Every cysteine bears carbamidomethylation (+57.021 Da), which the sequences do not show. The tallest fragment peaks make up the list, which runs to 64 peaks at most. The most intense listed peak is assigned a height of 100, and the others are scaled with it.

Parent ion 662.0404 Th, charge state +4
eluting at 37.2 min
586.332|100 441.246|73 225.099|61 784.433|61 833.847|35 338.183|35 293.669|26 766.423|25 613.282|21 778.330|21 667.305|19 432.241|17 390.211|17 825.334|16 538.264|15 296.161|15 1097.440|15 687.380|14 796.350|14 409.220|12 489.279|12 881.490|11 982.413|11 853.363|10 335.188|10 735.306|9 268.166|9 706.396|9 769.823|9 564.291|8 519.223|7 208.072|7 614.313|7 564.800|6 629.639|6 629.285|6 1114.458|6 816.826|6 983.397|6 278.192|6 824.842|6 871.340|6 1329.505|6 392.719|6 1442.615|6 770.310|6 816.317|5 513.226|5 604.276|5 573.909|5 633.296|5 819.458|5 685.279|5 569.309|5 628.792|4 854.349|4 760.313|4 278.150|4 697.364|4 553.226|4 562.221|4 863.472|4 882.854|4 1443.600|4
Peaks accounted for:
m/z 225.10: b2
m/z 278.15: int(PPT-H2O)
m/z 293.67: y5^2
m/z 296.16: int(PPT)
m/z 335.19: y6-H2O^2
m/z 338.18: b3
m/z 390.21: y3
m/z 392.72: y7^2
m/z 409.22: b4
m/z 432.24: y8-H2O^2
m/z 441.25: y8^2
m/z 489.28: y4
m/z 538.26: b5
m/z 569.31: y5-NH3
m/z 586.33: y5
m/z 667.31: b6
m/z 687.38: y6
m/z 735.31: b13^2
m/z 766.42: y7-H2O
m/z 769.82: b14-H3PO4^2
m/z 784.43: y7
m/z 796.35: b7
m/z 833.85: b15-H3PO4^2
m/z 853.36: b8
m/z 863.47: y8-H2O
m/z 881.49: y8
m/z 982.41: b9
m/z 1097.44: b10
Ranked matches:
1. SHLAEEEGEDKEDS[+79.9663]QPPTPVSQR (almost certain)
Elemental formula: C105H166N31O47P
Calculated mass: 2644.1290 Da
Precursor mass error: +1.3 ppm
Matched intensity: 72%
Bonds covered: 16 of 22
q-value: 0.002
Protein's organism: Homo sapiens
Peptide ends: one end was not made by the enzyme

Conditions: The analysed material came from Homo sapiens. Sample conditions: strain: Jurkat (CD22BBz CAR clone) co-incubated with NALM6; material: cells; time: 15 min co-incubation; extract: phosphopeptides (TiO2 and Fe-NTA enrichment); fraction: high pH fraction 6. The peptides result from digestion with trypsin. MS instrument: Q Exactive HF-X | fragmentation: HCD.